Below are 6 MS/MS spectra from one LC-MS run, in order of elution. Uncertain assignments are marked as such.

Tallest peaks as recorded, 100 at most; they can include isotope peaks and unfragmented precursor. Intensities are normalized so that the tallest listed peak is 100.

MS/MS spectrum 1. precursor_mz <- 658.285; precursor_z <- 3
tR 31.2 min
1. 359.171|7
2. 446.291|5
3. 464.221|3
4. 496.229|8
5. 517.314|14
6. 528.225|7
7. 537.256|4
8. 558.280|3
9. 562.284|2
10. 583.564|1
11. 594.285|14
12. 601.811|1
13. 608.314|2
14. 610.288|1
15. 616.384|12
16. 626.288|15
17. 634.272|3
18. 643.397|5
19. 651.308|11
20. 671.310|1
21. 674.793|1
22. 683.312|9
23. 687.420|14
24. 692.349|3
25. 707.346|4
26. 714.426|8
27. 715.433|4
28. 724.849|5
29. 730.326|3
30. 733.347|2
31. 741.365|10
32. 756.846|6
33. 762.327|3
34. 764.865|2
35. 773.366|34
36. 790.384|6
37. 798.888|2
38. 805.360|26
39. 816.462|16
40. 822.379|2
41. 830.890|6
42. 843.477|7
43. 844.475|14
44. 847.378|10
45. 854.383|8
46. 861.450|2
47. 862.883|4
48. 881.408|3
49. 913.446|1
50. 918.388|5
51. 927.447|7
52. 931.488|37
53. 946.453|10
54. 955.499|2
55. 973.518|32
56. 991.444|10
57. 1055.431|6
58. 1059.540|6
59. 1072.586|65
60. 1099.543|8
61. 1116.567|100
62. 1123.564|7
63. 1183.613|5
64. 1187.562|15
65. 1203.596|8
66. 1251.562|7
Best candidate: M[Oxidation]TDPFNPVHMM[Dioxidation]SFSGAR
Confidence: speculative
Other possibilities: M[Oxidation]TDPFNPVHM[Dioxidation]MSFSGAR (speculative)
Peak labels under the best match:
1055.431 → y9
1251.562 → y11
626.288 → y11 2+
683.312 → y12 2+
756.846 → y13 2+
805.360 → y14 2+
862.883 → y15 2+
918.388 → b8
528.225 → b9 2+
674.793 → y12-NH3 2+
854.383 → y15-NH3 2+

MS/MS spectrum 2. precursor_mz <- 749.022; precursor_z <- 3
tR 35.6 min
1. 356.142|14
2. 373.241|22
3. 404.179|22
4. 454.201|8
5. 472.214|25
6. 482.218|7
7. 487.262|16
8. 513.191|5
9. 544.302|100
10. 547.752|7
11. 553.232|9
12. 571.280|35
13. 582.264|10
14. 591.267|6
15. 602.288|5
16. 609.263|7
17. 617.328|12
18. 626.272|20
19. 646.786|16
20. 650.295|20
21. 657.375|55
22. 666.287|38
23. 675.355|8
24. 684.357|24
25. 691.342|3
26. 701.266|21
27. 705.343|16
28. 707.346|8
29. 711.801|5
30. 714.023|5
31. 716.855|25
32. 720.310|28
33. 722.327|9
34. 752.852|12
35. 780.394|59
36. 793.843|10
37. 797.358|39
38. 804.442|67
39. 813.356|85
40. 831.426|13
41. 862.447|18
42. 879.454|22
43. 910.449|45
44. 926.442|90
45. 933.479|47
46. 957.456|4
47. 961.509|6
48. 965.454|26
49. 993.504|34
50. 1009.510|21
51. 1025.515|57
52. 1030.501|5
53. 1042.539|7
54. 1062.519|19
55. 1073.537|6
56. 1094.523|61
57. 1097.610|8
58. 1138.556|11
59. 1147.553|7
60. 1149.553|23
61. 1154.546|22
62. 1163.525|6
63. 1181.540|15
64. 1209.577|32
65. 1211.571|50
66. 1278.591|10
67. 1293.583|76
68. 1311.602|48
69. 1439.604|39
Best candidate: M[Oxidation]NNHLLPEESEEFLGNPTR at M+2
Confidence: good
Other possibilities: MNNH[Oxidation]LLPEESEEFLGNPTR at M+2 (speculative)
Monoisotopic mass: 2242.0324 Da; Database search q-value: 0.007
Peak labels under the best match:
487.262 → y4
657.375 → y6
804.442 → y7
933.479 → y8
1062.519 → y9
1149.553 → y10
1278.591 → y11
752.852 → y13 2+
513.191 → b4
626.272 → b5
965.454 → b8
547.752 → b9 2+
1181.540 → b10
591.267 → b10 2+
1439.604 → b12
720.310 → b12 2+
793.843 → b13 2+
675.355 → b6-CH4SO
722.327 → b6-NH3
1030.501 → b9-CH4SO
1163.525 → b10-H2O
582.264 → b10-H2O 2+
646.786 → b11-H2O 2+
711.801 → b12-NH3 2+
701.266 → int(PEESEE)

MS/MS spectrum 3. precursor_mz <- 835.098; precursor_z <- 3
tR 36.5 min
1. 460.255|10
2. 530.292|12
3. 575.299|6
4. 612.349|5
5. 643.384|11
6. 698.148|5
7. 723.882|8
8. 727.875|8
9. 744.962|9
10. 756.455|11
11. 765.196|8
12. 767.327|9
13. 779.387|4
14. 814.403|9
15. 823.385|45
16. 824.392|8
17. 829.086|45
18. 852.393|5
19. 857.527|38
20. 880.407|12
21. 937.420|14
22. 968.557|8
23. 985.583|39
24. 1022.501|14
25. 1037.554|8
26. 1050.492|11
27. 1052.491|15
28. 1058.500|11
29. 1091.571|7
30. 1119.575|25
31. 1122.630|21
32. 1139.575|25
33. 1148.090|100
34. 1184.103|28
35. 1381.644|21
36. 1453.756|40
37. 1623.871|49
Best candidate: HAGGPW[Dioxidation]ELGLTETHQTLIANGLR
Confidence: speculative
Peak labels:
643.384 → y6
857.527 → y8
985.583 → y9
1122.630 → y10
612.349 → y11 2+
1453.756 → y13
1623.871 → y15
1119.575 → y20 2+
1148.090 → y21 2+
880.407 → b8
937.420 → b9
1050.492 → b10
1381.644 → b13
968.557 → y9-NH3
1139.575 → y21-NH3 2+
1022.501 → a10
829.086 → precursor-H2O 3+

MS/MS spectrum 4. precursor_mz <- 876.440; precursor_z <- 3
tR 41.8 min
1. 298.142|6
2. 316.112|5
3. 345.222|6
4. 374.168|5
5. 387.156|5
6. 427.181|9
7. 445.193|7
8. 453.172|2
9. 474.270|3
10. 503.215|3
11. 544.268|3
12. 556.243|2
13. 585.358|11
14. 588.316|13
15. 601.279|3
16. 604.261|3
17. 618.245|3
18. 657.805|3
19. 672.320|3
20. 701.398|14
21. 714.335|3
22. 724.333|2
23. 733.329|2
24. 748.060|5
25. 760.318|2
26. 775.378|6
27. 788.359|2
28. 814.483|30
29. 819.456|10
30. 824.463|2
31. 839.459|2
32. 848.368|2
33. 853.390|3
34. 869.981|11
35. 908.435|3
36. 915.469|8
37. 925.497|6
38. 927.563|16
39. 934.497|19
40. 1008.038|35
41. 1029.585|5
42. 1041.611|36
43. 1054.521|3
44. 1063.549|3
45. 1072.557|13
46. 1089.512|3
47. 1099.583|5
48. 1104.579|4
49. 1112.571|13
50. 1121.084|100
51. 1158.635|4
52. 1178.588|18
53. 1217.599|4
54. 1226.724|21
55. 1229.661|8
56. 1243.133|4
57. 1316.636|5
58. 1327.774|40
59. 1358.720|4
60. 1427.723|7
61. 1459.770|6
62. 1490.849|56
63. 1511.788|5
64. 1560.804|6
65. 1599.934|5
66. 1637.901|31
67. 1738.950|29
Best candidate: AAEDPEFETFYTK[Carbamidomethyl]NILLNEGIR
Confidence: fair
Peak labels:
345.222 → y3
474.270 → y4
588.316 → y5
701.398 → y6
814.483 → y7
927.563 → y8
1041.611 → y9
1226.724 → y10
1327.774 → y11
1490.849 → y12
1637.901 → y13
819.456 → y13 2+
1738.950 → y14
869.981 → y14 2+
934.497 → y15 2+
1008.038 → y16 2+
1072.557 → y17 2+
1121.084 → y18 2+
1178.588 → y19 2+
1243.133 → y20 2+
387.156 → b4
760.318 → b7
925.497 → y15-H2O 2+
1063.549 → y17-H2O 2+
1112.571 → y18-NH3 2+
503.215 → int(PEFE)
604.261 → int(PEFET)

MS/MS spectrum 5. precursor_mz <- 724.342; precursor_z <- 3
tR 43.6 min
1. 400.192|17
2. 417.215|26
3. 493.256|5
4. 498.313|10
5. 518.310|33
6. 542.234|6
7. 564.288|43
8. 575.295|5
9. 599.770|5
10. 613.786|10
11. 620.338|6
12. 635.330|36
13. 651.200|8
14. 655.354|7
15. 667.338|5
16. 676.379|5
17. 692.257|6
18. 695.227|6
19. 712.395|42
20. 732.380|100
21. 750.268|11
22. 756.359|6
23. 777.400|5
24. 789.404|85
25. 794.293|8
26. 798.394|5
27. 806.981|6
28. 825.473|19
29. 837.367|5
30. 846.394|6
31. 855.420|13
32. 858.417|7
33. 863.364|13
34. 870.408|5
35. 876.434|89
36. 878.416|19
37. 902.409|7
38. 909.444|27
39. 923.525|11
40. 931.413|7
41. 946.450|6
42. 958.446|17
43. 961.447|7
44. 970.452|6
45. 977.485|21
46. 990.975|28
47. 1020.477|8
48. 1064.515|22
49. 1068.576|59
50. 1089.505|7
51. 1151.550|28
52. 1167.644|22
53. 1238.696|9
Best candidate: TSYGFDVLLSSTSGPAFNAGR plus an aluminium ion in place of three protons (+23.958 Da), site not determined
Confidence: good
Peak labels:
417.215 → y4
564.288 → y5
635.330 → y6
732.380 → y7
789.404 → y8
876.434 → y9
977.485 → y10
1064.515 → y11
1151.550 → y12
695.227 → b6
794.293 → b7
1020.477 → b9
400.192 → y4-NH3
858.417 → y9-H2O

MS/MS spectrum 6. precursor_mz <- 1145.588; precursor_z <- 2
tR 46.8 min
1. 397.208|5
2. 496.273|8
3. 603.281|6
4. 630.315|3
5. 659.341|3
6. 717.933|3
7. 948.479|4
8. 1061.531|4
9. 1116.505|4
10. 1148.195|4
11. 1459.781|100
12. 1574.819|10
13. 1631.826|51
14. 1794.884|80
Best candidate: LDPAVYGDPTSLITW[Oxidation]EIVER
Confidence: speculative
Peak labels:
948.479 → y7
1459.781 → y12
1574.819 → y13
1631.826 → y14
1794.884 → y15
397.208 → b4
496.273 → b5
659.341 → b6
603.281 → int(PAVYGD)

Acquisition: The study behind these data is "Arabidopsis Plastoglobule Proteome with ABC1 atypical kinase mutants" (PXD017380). The sample under study is from Arabidopsis thaliana. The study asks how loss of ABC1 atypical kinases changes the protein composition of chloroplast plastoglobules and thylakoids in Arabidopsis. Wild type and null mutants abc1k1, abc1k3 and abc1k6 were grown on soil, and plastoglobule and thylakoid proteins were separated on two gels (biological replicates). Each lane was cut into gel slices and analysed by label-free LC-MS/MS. Peptides were generated by digestion with trypsin. Data were collected on Q Exactive.